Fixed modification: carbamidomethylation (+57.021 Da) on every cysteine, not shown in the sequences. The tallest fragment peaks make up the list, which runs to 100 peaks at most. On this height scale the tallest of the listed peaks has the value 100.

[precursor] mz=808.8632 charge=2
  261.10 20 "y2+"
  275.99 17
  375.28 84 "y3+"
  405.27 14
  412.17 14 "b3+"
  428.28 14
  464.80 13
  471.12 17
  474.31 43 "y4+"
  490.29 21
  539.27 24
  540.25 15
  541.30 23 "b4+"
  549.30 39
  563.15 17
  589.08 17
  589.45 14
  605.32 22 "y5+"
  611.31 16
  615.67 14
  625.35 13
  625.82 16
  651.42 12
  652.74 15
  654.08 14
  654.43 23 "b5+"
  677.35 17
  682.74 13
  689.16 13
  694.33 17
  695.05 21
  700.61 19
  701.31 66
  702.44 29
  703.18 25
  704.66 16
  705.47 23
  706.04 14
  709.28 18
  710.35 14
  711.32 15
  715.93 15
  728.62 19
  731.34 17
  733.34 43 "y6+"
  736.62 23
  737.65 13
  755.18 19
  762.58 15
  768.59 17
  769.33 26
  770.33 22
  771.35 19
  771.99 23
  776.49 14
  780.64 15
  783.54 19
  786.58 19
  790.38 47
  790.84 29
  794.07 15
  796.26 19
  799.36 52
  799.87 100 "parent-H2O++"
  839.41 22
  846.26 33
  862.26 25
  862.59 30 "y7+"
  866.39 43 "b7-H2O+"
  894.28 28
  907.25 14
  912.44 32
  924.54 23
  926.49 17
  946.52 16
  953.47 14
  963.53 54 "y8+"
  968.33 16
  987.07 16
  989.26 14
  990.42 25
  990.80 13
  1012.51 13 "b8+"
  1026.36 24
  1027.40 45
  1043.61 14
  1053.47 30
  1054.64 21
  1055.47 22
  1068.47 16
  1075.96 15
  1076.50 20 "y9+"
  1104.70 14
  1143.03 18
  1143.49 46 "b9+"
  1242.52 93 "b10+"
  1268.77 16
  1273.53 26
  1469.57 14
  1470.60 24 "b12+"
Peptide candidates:
1. (fo)-YYGELTEQMVNNK: 0.90
Formula: C70H105N17O25S; Monoisotopic mass: 1615.7188 Da; Measured neutral mass: 1615.712 Da; Stretches of unproven order: Y1-G3

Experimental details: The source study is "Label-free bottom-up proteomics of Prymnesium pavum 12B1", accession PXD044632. organism=Prymnesium parvum. The sample: strain: 12B1; material: lyophilized cell pellet; extract: tryptic peptides (urea/SDS lysate). Enzyme used for proteolysis: trypsin. Data were collected with CID fragmentation on Orbitrap Fusion. Fragment masses are of low resolution, good to about 0.5 m/z.